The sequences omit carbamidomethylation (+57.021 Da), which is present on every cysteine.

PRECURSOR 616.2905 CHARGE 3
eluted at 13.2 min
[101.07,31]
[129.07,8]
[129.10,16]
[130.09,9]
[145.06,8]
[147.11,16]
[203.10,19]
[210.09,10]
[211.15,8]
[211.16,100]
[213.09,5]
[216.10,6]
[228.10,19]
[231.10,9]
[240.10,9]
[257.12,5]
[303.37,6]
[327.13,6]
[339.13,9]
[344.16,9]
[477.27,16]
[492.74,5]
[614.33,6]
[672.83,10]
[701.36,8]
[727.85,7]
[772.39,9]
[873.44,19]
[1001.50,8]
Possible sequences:
- GSTEQSQQQTASHGSSVK, 0.99
Modified residues: none
Formula: C72H119N25O32
Calculated mass: 1845.8453 Da
Error: +2.4 ppm
Bonds covered: 9 of 17
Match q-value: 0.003
Measured neutral mass: 1845.850 Da
Order taken from the database: G1-S2, T3-Q5, S6-Q8, G14-V17
Peak assignments:
y1: 147.11
y5: 477.27
y6: 614.33
y7: 701.36
y8: 772.39
y9: 873.44
y10: 1001.50
y13(2+): 672.83
b2: 145.06
y1-H2O: 129.10
y1-NH3: 130.09
y10-NH3(2+): 492.74
y14-H2O(2+): 727.85
b3-H2O: 228.10
internal QSQ: 344.16
Imm-Q: 101.07

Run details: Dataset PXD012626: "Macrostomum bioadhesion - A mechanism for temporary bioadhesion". The sample was sourced from Macrostomum lignano. Sample details: strain: DV1; material: tail tissue; extract: deglycosylated. Enzyme: trypsin. Instrument: Q Exactive, HCD.